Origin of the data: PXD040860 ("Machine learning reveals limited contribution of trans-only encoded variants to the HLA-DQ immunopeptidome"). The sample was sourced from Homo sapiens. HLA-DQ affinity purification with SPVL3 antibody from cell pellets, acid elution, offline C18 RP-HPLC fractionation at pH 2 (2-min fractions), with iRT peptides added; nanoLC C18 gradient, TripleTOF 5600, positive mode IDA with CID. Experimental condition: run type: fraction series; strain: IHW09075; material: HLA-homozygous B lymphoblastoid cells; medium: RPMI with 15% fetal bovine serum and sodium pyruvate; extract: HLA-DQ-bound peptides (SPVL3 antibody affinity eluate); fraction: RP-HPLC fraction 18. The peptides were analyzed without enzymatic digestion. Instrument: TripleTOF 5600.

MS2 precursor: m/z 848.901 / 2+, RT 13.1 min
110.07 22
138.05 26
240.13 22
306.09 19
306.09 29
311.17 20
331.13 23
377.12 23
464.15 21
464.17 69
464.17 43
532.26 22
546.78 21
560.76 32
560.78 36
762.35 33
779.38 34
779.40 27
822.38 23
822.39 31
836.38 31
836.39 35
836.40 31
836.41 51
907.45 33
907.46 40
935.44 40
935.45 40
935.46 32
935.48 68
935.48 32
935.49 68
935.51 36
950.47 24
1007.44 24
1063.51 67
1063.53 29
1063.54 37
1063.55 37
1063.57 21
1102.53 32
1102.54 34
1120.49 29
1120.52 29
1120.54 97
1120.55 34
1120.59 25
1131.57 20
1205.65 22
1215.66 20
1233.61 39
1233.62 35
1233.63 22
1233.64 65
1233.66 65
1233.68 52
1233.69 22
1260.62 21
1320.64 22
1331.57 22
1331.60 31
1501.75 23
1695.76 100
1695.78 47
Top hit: LPGSHSEAGVQGLSAGDD
How sure: very likely, 90%
Formula: C69H109N21O29
Intensity explained: 29%
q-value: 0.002
From protein: Amino acid transporter heavy chain SLC3A2 (SLC3A2, P08195)
Neutral mass: 1695.787 Da
Peak assignments:
  110.07 imm(H)
  306.09 y3
  331.13 int. SAGD
  377.12 y4
  464.17 y5
  532.26 b11 2+
  560.76 b12 2+
  762.35 y8
  779.38 b8
  836.39 b9
  907.46 a10
  935.46 b10
  1063.51 b11
  1102.53 b12-H2O
  1120.54 b12
  1233.62 b13
  1320.64 b14